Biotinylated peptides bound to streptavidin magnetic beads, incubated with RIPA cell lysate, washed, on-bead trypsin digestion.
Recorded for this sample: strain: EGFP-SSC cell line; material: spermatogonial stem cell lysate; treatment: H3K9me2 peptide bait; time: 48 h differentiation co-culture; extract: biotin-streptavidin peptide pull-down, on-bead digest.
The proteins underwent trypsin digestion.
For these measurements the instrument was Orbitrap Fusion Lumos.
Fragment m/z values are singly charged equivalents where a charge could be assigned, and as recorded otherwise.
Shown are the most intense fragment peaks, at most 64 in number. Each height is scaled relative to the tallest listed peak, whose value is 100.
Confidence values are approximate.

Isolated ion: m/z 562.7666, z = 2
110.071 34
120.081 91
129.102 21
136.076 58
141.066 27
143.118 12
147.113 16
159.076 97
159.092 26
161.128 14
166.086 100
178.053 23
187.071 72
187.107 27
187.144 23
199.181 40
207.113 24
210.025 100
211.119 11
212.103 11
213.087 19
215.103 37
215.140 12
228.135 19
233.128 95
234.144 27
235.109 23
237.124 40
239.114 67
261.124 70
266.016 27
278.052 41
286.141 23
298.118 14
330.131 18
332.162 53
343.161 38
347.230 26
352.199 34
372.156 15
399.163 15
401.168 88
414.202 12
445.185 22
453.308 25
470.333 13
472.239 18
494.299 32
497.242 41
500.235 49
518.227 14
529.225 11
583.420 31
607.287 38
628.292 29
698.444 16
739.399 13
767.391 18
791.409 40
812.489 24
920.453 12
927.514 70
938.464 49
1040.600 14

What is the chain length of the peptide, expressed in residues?
10 residues long.

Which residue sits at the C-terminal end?
Phenylalanine (F).

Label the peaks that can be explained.
120.081 = immonium F | 136.076 = immonium Y | 159.076 = a2+ | 166.086 = y1+ | 187.071 = b2+ | 237.124 = y2+ | 286.141 = b3+ | 330.131 = internal DVD | 332.162 = internal PYA | 343.161 = internal DVQ | 401.168 = b4+ | 472.239 = a5+ | 497.242 = y4+ | 500.235 = b5+ | 628.292 = b6+ | 920.453 = y8-H2O+ | 938.464 = y8+

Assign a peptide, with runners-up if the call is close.
ADVDVQPYAF (prob. 99%)

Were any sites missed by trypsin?
It has none.

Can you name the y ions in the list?
y1, y2, y4 and y8.